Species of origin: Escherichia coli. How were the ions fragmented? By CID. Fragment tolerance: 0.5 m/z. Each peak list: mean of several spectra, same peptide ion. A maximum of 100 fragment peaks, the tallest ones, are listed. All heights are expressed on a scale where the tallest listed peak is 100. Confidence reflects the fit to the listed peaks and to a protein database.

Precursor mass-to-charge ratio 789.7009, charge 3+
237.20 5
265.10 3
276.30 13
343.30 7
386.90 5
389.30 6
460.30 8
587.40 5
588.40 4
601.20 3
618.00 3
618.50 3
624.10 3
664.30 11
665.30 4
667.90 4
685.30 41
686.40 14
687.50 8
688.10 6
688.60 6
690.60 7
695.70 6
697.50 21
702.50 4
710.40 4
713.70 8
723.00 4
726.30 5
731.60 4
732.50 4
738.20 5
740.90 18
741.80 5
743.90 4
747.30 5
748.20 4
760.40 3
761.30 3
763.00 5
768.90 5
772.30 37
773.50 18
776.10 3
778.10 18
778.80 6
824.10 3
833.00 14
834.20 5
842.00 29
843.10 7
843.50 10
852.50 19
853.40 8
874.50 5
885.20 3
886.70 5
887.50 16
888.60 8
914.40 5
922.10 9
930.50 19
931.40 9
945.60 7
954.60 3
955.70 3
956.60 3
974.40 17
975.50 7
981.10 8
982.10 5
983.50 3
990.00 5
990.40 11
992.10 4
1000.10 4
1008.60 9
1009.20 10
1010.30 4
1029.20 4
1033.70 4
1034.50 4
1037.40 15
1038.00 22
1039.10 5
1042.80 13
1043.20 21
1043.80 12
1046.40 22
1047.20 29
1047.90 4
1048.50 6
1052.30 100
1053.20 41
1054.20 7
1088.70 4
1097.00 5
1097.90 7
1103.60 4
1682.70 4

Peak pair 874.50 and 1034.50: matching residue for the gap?
The residue matching the gap of 160.00 is cysteine (C) with carbamidomethylation, residue mass 160.03.

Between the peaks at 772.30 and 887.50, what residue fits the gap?
Gap of 115.20 observed, consistent with residue mass 115.03 for aspartate (D).

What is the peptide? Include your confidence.
TYSGVRPLC[Carbamidomethyl]DDESDSPQAITR, 99%

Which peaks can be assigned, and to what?
  265.10 b2
  276.30 y2
  389.30 y3
  460.30 y4
  664.30 b6
  665.30 b6 iso1
  685.30 y6
  686.40 y6 iso1
  697.50 b12 2+
  740.90 b13 2+
  747.30 y13 2+
  772.30 y7
  833.00 b15-H2O 2+
  842.00 b15 2+
  843.50 y15-H2O 2+
  852.50 y15 2+
  874.50 b8
  887.50 y8
  888.60 y8 iso1
  930.50 y16 2+
  954.60 b17 2+
  974.40 y9
  975.50 y9 iso1
  981.10 b18-H2O 2+
  990.40 b18 2+
  1008.60 y18 2+
  1034.50 b9
  1037.40 b19-H2O 2+
  1043.20 y19-H2O 2+
  1046.40 b19 2+
  1052.30 y19 2+
  1097.00 b20 2+
  1103.60 y10
  1682.70 b15

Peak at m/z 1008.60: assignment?
That's y18 2+ at m/z 1008.60, in other words the last 18 residues (GVRPLCDDESDSPQAITR), charge 2+.